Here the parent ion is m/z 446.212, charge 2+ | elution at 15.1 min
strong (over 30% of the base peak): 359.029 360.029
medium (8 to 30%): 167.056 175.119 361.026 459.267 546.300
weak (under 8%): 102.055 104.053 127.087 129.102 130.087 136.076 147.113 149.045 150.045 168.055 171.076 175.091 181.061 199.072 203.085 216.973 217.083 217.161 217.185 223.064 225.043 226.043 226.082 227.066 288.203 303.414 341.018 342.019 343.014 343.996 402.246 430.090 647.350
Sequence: EDTSGNLR, 0.99
Theoretical neutral mass: 890.4094 Da
Intensity explained: 17%
From protein: Annexin A13 (Anxa13, Q99JG3)
Organism: Mus musculus
Residues the ladder does not order: E1-D2
Labelled peaks: a1 at 102.055, y1 at 175.119, a2 at 217.083, b2-H2O at 227.066, y2 at 288.203, y3 at 402.246, y4 at 459.267, y5 at 546.300, y6 at 647.350

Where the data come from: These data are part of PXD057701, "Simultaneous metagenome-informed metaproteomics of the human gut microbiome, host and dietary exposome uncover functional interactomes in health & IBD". Species listed for the study: Homo sapiens and Mus musculus. Proteins were cut into peptides with trypsin. Note that fragmentation was by HCD.